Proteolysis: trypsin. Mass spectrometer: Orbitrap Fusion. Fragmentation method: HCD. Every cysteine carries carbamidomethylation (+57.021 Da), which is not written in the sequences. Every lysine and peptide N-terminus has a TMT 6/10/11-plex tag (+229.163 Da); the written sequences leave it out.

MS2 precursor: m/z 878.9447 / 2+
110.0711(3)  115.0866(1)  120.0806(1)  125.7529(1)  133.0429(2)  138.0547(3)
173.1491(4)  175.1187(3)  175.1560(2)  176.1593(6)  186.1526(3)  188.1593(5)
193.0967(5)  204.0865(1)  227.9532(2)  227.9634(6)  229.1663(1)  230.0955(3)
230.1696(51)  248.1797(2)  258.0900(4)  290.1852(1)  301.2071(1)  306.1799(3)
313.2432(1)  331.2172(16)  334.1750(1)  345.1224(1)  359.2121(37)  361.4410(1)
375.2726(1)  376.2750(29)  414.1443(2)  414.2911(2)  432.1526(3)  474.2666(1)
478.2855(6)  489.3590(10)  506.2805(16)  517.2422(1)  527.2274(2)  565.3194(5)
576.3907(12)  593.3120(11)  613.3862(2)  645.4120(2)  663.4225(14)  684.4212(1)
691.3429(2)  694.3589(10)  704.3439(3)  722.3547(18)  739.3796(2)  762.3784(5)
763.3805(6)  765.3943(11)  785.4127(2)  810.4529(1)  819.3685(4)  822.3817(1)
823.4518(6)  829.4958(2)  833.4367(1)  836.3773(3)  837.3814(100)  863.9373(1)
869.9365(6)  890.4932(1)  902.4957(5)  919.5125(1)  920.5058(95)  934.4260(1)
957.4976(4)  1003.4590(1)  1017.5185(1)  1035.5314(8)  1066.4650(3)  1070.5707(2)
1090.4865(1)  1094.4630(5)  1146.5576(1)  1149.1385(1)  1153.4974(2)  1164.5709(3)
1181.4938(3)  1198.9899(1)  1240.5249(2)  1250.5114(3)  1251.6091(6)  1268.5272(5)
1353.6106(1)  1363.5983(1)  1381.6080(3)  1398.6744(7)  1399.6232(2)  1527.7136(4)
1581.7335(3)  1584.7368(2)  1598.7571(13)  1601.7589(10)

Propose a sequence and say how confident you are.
{"EFSEDPCSSLK": "99%"}

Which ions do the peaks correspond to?
120.0806 [imm(F)], 133.0429 [imm(C(cam))], 230.0955 [internal-PC-CO], 230.1696 [cleaved tag], 258.0900 [internal-PC], 331.2172 [a1], 345.1224 [internal-PCS], 359.2121 [b1], 376.2750 [y1], 432.1526 [internal-PCSS], 478.2855 [a2], 489.3590 [y2], 506.2805 [b2], 565.3194 [a3], 576.3907 [y3], 593.3120 [b3], 645.4120 [y4-H2O], 663.4225 [y4], 694.3589 [a4], 704.3439 [b4-H2O], 722.3547 [b4], 819.3685 [b5-H2O], 823.4518 [y5], 837.3814 [b5], 869.9365 [prec-H2O(2+)], 902.4957 [y6-H2O], 920.5058 [y6], 934.4260 [b6], 1017.5185 [y7-H2O], 1035.5314 [y7], 1066.4650 [a7], 1094.4630 [b7], 1146.5576 [y8-H2O], 1153.4974 [a8], 1164.5709 [y8], 1181.4938 [b8], 1240.5249 [a9], 1250.5114 [b9-H2O], 1251.6091 [y9], 1268.5272 [b9], 1353.6106 [a10], 1363.5983 [b10-H2O], 1381.6080 [b10], 1398.6744 [y10]

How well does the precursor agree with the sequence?
Calc. m/z 878.9450, error -0.4 ppm.

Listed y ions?
y1, y2, y3, y4, y5, y6, y7, y8, y9 and y10.